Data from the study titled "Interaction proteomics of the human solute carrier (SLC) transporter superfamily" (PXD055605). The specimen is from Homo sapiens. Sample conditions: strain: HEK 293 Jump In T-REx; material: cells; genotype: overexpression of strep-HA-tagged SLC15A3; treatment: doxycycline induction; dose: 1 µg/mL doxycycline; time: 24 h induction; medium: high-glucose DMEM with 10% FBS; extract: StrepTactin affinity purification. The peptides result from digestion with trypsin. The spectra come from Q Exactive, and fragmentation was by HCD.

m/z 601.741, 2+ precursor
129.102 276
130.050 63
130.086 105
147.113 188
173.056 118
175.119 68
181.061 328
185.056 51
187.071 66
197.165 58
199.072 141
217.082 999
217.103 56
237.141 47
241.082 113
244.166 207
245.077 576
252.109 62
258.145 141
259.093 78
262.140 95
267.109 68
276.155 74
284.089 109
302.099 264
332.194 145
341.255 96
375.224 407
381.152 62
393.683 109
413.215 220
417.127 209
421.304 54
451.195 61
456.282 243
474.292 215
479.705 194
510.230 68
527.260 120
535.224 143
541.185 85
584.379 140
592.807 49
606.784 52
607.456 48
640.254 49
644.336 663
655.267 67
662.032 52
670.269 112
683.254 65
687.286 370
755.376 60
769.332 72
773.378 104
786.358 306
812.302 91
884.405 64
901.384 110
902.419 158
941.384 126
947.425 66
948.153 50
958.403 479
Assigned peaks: 147.113: y1+ +K; 276.155: y2+ +E; 413.215: y3+ +H; 527.260: y4+ +N; 687.286: y5+ +C(cam); 786.358: y6+ +V; 393.683: y6++; 901.384: y7+ +D; 451.195: y7++; 958.403: y8+ +G; 479.705: y8++; 245.077: b2+ +DE; 302.099: b3+ +G; 417.127: b4+ +D; 129.102: y1-H2O+; 130.086: y1-NH3+; 258.145: y2-H2O+; 510.230: y4-NH3+; 670.269: y5-NH3+; 769.332: y6-NH3+; 941.384: y8-NH3+; 535.224: y9-H2O++; 284.089: b3-H2O+; 217.082: a2+; 173.056: GD internal; 187.071: EG internal; 252.109: NH internal; 267.109: HE internal; 381.152: NHE internal; 541.185: C(cam)NHE internal
Potential peptides:
1. DEGDVC(cam)NHEK (high)
Modifications: carbamidomethylation on C6 | Calculated mass: 1201.4670 Da | Matched intensity: 58% | Bond coverage: 8 of 9 | Protein: Calcium uptake protein 1, mitochondrial (MICU1, Q9BPX6) | Location: 78-87 | Observed mass: 1201.467 Da